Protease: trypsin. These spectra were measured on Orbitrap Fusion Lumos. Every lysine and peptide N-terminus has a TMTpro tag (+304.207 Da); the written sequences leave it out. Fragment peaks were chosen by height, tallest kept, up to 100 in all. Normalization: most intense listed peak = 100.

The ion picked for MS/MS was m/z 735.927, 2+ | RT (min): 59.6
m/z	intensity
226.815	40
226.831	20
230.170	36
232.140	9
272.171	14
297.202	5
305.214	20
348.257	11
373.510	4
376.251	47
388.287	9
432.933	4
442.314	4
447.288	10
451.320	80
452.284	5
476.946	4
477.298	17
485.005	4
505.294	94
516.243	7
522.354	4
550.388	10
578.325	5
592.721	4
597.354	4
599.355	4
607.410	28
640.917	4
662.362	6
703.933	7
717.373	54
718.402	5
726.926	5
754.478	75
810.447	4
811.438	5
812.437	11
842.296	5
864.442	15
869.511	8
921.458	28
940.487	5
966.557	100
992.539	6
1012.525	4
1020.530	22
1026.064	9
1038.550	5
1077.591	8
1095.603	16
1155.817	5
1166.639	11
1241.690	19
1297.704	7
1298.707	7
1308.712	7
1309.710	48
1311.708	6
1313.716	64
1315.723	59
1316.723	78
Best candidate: AEPDFGVK (confidence 99%)
Molecular formula: C55[13C]14H109N11[15N]4O19
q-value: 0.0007
Neutral mass: 1469.839 Da
Residues whose order the peaks leave open: none
Peaks accounted for: 305.214 (whole tag), 348.257 (a1), 376.251 (b1), 451.320 (y1), 477.298 (a2), 505.294 (b2), 516.243 (int. PDFGV), 550.388 (y2), 607.410 (y3), 717.373 (b4), 726.926 (parent-H2O 2+), 754.478 (y4), 864.442 (b5), 869.511 (y5), 921.458 (b6), 966.557 (y6), 992.539 (a7), 1020.530 (b7), 1077.591 (y7-H2O), 1095.603 (y7)